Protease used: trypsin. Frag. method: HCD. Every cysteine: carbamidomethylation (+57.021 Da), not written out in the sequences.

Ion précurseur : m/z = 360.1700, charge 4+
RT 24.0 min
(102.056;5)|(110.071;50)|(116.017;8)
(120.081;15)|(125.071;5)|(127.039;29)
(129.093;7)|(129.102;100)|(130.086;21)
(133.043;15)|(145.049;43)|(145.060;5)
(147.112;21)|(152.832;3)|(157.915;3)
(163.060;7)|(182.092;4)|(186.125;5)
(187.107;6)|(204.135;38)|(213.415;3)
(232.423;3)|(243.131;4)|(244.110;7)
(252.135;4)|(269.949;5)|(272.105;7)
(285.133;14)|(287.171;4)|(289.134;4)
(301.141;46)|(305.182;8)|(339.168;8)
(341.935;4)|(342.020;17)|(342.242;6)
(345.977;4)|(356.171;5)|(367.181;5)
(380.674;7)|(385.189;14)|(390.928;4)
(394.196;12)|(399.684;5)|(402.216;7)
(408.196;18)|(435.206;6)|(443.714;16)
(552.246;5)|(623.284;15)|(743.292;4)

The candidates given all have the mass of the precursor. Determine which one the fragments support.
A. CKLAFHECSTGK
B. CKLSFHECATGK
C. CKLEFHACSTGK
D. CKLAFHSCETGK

Pick C, CKLEFHACSTGK. For the b and y ions, the match counts are 7 for A, 5 for B, 10 for C and 5 for D.

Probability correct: 0.99
Peak labels: immonium E = 102.056 | immonium H = 110.071 | immonium F = 120.081 | y1-H2O = 129.102 | y1-NH3 = 130.086 | a1 = 133.043 | y1 = 147.112 | y2-H2O = 186.125 | y2-NH3 = 187.107 | y2 = 204.135 | int LE = 243.131 | b2-NH3 = 272.105 | int FH = 285.133 | y3-H2O = 287.171 | b2 = 289.134 | y3 = 305.182 | int FHA = 356.171 | y7++ = 380.674 | b3-NH3 = 385.189 | b6-NH3++ = 399.684 | b3 = 402.216 | b6++ = 408.196 | b7-NH3++ = 435.206 | b7++ = 443.714 | y5 = 552.246 | y6 = 623.284